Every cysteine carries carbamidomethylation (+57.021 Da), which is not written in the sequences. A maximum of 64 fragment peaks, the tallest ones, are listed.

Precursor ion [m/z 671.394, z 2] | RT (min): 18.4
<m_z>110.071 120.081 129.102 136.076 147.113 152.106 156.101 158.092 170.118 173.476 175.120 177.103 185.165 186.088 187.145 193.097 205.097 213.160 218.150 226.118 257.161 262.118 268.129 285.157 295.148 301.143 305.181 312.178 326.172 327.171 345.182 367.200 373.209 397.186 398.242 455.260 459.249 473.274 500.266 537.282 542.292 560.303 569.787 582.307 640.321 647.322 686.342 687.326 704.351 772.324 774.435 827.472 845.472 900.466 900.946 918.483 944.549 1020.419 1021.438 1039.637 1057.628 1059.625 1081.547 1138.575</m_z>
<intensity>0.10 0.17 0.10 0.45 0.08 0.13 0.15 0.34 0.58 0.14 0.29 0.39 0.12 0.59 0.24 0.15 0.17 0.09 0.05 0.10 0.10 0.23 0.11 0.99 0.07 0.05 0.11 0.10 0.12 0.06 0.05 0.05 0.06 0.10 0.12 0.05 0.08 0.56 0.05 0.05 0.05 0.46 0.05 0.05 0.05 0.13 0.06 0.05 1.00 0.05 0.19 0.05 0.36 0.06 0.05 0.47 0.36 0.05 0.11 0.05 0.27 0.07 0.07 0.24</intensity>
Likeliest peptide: NAVIVAK(hib)SPASAK - 0.90
Molecular formula: C59H104N16O19 | Theoretical neutral mass: 1340.7664 Da | Intensity explained: 44% | Backbone bonds with an ion: 10 of 12 | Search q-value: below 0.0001 | From protein: Phosphoribosyl pyrophosphate synthase-associated protein 2 (Prpsap2, Q8R574) | Protein positions: 182-194 | Residues the ladder does not order: N1-A2, P9-A10
Annotation:
ion	m/z
y1-H2O	129.10
y1	147.11
a2	158.09
internal VI-CO	185.17
b2	186.09
internal VI	213.16
y2	218.15
a3	257.16
b3-NH3	268.13
b3	285.16
y3	305.18
internal AK(hib)S	373.21
b4	398.24
y5-H2O	455.26
y5	473.27
y6-H2O	542.29
y6	560.30
y7	774.44
y8-H2O	827.47
y8	845.47
y9	944.55
y10	1057.63

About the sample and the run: Derived from Mus musculus. The proteins underwent trypsin digestion. Peptides were fragmented with HCD and the spectra were recorded on Q Exactive Plus.